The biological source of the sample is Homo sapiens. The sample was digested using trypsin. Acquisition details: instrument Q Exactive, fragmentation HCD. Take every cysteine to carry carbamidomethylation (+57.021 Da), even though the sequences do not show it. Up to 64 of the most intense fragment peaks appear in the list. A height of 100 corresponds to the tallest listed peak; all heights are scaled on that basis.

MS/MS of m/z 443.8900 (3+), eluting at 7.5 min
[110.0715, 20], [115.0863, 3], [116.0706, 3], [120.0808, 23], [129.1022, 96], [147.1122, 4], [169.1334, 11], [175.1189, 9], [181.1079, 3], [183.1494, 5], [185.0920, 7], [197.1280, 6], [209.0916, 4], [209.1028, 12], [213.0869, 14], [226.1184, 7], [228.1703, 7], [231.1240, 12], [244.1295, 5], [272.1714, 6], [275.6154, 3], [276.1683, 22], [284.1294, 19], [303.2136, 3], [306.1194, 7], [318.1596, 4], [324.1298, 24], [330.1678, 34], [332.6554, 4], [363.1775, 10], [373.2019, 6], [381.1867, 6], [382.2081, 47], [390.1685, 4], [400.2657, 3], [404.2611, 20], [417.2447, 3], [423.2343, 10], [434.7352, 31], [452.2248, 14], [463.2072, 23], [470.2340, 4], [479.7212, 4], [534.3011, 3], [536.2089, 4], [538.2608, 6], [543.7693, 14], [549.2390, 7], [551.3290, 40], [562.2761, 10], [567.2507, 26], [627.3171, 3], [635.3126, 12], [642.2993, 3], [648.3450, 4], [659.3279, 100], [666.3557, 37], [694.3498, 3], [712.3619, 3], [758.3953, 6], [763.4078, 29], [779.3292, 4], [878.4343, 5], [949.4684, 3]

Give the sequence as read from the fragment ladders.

Neutral precursor mass: 1328.648 Da, from m/z 443.8900 at charge 3+.

Series: y; read from: C-terminus; start: water plus a proton (19.018):
y1 147.1122: +128.0944 = K
y2 303.2136: +156.1014 = R
y3 404.2611: +101.0475 = T
y4 551.3290: +147.0679 = F
y5 666.3557: +115.0267 = D
y6 763.4078: +97.0521 = P
y7 878.4343: +115.0265 = D
y8 949.4684: +71.0341 = A
From the final y ion to the full peptide (MH+): 380.19 = a stretch of undetermined residues

The b ladder begins at 1.007 (a proton) and is read from the N-terminus:
b2 244.1295: +243.1222 = a gap that may be D + K, or R + S (this step gives no order)
b3 381.1867: +137.0572 = H
b4 452.2248: +71.0381 = A
b5 567.2507: +115.0259 = D
b7 779.3292: +212.0785 = a gap that may be D + P (this step gives no order)

Sequence with mass gaps: <243.1222>HADPDFTRK.

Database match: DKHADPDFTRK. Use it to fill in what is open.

The gap of 243.1222 is DK, calculated 243.122.
Calculated mass 1328.647 Da; observed 1328.648 Da.

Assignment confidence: 0.99
Matched peaks:
147.1122 → y1 +K
303.2136 → y2 +R
404.2611 → y3 +T
551.3290 → y4 +F
276.1683 → y4^2+
666.3557 → y5 +D
763.4078 → y6 +P
382.2081 → y6^2+
878.4343 → y7 +D
949.4684 → y8 +A
543.7693 → y9^2+ +H
244.1295 → b2 +DK
381.1867 → b3 +H
452.2248 → b4 +A
567.2507 → b5 +D
284.1294 → b5^2+
332.6554 → b6^2+ +P
779.3292 → b7 +D
390.1685 → b7^2+
129.1022 → y1-H2O
534.3011 → y4-NH3
648.3450 → y5-H2O
373.2019 → y6-H2O^2+
226.1184 → b2-H2O
363.1775 → b3-H2O
549.2390 → b5-H2O
275.6154 → b5-NH3^2+
181.1079 → internal-HA-CO
185.0920 → internal-DP-CO
209.1028 → internal-HA
213.0869 → internal-DP
324.1298 → internal-HAD
110.0715 → imm. H
120.0808 → imm. F
Probably mixed in: KVPVAGCR (2+, m/z 443.75): y1 175.1189, b2 228.1703, y4 463.2072, y5 562.2761, y6 659.3279, y7 758.3953